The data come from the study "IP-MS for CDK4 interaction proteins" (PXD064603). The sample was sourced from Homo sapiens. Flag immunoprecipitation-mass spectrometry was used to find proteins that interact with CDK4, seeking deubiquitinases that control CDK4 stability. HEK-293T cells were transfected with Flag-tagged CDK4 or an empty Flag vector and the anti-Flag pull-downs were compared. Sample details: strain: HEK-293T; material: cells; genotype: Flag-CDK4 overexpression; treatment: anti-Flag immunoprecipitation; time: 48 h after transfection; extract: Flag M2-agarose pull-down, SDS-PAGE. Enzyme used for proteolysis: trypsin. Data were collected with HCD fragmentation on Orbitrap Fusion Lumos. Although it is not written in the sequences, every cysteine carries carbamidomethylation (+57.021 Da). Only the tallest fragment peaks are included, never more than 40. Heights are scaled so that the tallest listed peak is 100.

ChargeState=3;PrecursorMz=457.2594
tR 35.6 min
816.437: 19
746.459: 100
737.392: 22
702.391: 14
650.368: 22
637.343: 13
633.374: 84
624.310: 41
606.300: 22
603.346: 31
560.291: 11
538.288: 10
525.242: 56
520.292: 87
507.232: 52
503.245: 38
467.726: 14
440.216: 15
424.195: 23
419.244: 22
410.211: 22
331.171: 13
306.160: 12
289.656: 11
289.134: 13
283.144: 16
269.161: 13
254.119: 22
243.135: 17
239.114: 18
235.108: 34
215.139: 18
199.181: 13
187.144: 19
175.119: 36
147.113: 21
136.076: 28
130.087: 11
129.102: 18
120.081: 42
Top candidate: HTGQTVLLTLMR
Chance of being right: 99%
Modified residues: none | Matched intensity: 59% | Neutral mass: 1368.756 Da
Annotated peaks:
816.437: 19 [?]
746.459: 100 [y6]
737.392: 22 [b7]
702.391: 14 [?]
650.368: 22 [?]
637.343: 13 [?]
633.374: 84 [y5]
624.310: 41 [b6]
606.300: 22 [b6-H2O]
603.346: 31 [?]
560.291: 11 [?]
538.288: 10 [?]
525.242: 56 [b5]
520.292: 87 [y4]
507.232: 52 [b5-H2O]
503.245: 38 [?]
467.726: 14 [?]
440.216: 15 [?]
424.195: 23 [b4]
419.244: 22 [y3]
410.211: 22 [?]
331.171: 13 [?]
306.160: 12 [y2]
289.656: 11 [?]
289.134: 13 [y2-NH3]
283.144: 16 [?]
269.161: 13 [?]
254.119: 22 [b5-H2O²⁺]
243.135: 17 [?]
239.114: 18 [b2]
235.108: 34 [?]
215.139: 18 [int. LT]
199.181: 13 [?]
187.144: 19 [int. LT-CO]
175.119: 36 [y1]
147.113: 21 [?]
136.076: 28 [?]
130.087: 11 [?]
129.102: 18 [?]
120.081: 42 [?]